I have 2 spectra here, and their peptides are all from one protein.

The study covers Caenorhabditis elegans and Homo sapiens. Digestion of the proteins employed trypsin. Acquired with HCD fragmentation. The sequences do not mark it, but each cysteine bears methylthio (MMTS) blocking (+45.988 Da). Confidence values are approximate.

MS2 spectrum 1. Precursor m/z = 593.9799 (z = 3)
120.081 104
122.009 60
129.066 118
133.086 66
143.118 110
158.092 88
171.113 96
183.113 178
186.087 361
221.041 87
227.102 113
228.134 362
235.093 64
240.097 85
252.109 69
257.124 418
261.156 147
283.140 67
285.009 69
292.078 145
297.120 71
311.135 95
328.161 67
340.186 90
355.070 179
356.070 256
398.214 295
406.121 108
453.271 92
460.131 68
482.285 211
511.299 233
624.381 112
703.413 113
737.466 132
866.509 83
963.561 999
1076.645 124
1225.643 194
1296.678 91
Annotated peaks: 261.156: y2 +NK | 398.214: y3 +H | 511.299: y4 +L | 624.381: y5 +I | 737.466: y6 +L | 866.509: y7 +E | 963.561: y8 +P | 482.285: y8++ | 1076.645: y9 +L | 1225.643: y10 +C | 1296.678: y11 +A | 129.066: b2 +GA | 228.134: b3 +V | 143.118: internal AV-CO | 158.092: internal AN-CO | 171.113: internal AV | 186.087: internal AN | 221.041: internal AC | 227.102: internal PE | 252.109: internal HN | 257.124: internal ANA | 292.078: internal AAC | 328.161: internal ANAA | 340.186: internal LPE | 406.121: internal NAAC | 453.271: internal LPEL | 703.413: internal PELILH
Proposed peptides:
1) GAVANAACLPELILHNK | confident

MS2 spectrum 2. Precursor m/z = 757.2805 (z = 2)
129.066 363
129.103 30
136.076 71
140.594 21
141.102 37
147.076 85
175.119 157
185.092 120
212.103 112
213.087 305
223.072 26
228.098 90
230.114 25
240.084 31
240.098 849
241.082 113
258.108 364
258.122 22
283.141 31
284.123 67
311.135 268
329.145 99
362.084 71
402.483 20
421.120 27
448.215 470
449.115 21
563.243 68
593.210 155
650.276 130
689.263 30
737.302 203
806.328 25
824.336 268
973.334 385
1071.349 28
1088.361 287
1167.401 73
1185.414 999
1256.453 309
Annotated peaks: 175.119: y1 +R | 448.215: y4 +GSE | 563.243: y5 +D | 650.276: y6 +S | 737.302: y7 +S | 824.336: y8 +S | 973.334: y9 +C | 1088.361: y10 +D | 1185.414: y11 +P | 593.210: y11++ | 1256.453: y12 +A | 258.108: b2 +EQ | 329.145: b3 +A | 806.328: y8-H2O | 1167.401: y11-H2O | 240.098: b2-H2O | 241.082: b2-NH3 | 311.135: b3-H2O | 230.114: a2 | 185.092: internal PD-CO | 213.087: internal PD | 284.123: internal APD | 362.084: internal PDC | 449.115: internal PDCS
Proposed peptides:
1) EQAPDCSSSDGSER | confident

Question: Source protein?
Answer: Enhancer of filamentation 1 (NEDD9, Q14511, Homo sapiens).

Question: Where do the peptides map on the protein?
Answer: GAVANAACLPELILHNK (468-484), EQAPDCSSSDGSER (610-623).

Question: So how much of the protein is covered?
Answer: Sequence coverage: 31/834 residues, 4%.